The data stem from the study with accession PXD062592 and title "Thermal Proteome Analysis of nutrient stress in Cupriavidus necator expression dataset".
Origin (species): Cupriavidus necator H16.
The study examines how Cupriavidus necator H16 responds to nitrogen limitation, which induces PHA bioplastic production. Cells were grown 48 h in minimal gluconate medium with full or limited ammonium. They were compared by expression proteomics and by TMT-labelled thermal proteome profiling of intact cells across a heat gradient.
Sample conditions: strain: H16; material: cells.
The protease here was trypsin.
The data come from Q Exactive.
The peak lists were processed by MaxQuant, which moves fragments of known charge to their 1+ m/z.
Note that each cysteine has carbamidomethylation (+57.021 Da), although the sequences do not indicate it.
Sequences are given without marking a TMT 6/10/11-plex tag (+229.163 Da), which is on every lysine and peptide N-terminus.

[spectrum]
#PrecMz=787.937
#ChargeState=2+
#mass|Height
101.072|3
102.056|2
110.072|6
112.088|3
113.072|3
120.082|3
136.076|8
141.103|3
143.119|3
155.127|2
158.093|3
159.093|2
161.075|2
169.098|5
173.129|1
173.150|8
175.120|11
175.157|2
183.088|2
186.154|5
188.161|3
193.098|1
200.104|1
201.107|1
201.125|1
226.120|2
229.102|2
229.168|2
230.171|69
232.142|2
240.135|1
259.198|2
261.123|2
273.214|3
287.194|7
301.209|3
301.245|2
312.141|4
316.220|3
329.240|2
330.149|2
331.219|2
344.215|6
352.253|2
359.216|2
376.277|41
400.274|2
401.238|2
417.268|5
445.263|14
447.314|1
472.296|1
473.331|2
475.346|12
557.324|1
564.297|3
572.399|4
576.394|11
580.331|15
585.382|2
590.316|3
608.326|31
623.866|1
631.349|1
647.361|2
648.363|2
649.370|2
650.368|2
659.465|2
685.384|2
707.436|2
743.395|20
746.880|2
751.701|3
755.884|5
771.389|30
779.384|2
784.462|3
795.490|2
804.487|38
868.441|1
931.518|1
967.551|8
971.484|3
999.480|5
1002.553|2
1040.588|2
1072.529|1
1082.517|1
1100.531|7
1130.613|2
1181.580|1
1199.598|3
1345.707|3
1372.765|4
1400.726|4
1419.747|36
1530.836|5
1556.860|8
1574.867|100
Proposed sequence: GGTYYPMTVK 99%
Chemical formula: C67[13C]8H117N13[15N]2O19S
Calculated monoisotopic mass: 1573.8580 Da
Share of listed intensity explained: 67%
Order not shown by the fragments: none
Matched peaks: 376.277 = y1 | 475.346 = y2 | 576.394 = y3 | 707.436 = y4 | 804.487 = y5 | 967.551 = y6 | 1130.613 = y7 | 287.194 = b1 | 344.215 = b2 | 445.263 = b3 | 608.326 = b4 | 771.389 = b5 | 868.441 = b6 | 999.480 = b7 | 1100.531 = b8 | 1199.598 = b9 | 590.316 = b4-H2O | 1082.517 = b8-H2O | 1181.580 = b9-H2O | 259.198 = a1 | 316.220 = a2 | 417.268 = a3 | 580.331 = a4 | 743.395 = a5 | 971.484 = a7 | 1574.867 = p | 312.141 = int. PMT-H2O | 330.149 = int. PMT | 136.076 = Imm-Y | 230.171 = whole tag